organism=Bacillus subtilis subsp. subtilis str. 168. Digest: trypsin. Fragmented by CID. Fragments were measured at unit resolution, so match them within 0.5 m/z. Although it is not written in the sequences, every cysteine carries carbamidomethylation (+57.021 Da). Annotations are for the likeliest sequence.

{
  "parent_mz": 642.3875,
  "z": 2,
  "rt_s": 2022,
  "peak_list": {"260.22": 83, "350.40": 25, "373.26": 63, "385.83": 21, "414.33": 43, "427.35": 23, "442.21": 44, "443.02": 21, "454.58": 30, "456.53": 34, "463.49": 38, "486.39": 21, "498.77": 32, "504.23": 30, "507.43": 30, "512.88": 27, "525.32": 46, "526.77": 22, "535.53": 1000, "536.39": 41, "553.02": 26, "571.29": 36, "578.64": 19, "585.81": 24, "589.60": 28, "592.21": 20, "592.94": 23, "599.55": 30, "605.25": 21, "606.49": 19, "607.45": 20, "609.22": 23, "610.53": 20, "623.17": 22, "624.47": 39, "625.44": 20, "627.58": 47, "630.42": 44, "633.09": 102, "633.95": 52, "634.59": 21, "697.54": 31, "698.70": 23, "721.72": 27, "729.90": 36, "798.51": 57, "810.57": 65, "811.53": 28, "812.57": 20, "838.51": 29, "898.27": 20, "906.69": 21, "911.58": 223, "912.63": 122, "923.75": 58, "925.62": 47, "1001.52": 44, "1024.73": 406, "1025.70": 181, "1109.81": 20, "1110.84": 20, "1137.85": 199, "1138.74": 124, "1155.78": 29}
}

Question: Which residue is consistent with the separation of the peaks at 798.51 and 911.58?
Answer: Measured gap 113.07 versus residue mass 113.08: a match to leucine or isoleucine (L/I).

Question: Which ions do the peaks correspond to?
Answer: 260.22 = y2, 373.26 = y3, 486.39 = y4, 535.53 = y9 2+, 571.29 = b5, 599.55 = y5, 633.09 = parent-H2O 2+, 798.51 = b7, 911.58 = b8, 912.63 = b8 isotope, 1024.73 = b9, 1025.70 = b9 isotope, 1137.85 = b10, 1138.74 = b10 isotope

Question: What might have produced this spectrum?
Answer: VDAERNLLLIK (confidence 99%)

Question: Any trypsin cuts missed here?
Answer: The sequence shows 1: after R5.

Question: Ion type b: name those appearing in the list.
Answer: b5, b7, b8, b9 and b10.

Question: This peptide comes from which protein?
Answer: Large ribosomal subunit protein uL3 (rplC, P42920), residues 179 to 189.

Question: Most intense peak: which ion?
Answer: m/z: 535.53 | Ion: y9 2+ | Description: the last 9 residues (AERNLLLIK), charge 2+